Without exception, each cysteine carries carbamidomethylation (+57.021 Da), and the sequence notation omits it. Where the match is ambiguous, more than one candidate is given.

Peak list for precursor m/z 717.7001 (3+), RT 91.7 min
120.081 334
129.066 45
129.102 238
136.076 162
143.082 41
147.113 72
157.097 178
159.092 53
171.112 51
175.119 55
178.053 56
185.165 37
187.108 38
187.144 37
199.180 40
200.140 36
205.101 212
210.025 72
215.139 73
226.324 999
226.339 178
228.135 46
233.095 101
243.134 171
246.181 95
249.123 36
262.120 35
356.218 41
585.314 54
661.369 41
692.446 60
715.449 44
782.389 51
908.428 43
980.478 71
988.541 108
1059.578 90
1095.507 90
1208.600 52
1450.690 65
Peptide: TMLELLNQLDGFDSRGDVK
Confidence: high
Modifications: none
Chemical formula: C92H151N25O32S
Calculated monoisotopic mass: 2150.0678 Da
Intensity explained: 34%
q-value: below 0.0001
Protein: 26S proteasome regulatory subunit 4 (Psmc1, P62193)
Species: Rattus norvegicus
Measured neutral mass: 2150.078 Da
Residues the ladder does not order: T1-M2, L3-L5, N7-Q8, G11-D13, S14-D17
Assignments: 120.081 immonium F; 129.102 y1-H2O+; 205.101 a2+; 233.095 b2+; 246.181 y2+; 1095.507 y10+; 147.113 y1+; 980.478 y9+; 1450.690 y13+; 1208.600 y11+; 782.389 y14++; 356.218 LEL internal; 661.369 y6+

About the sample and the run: The sample under study is from Rattus norvegicus. Recorded for this sample: strain: Brown Norway; material: visual cortex; treatment: orchiectomy. Proteins were proteolysed with trypsin. Mass spectrometer used: Orbitrap Exploris 480.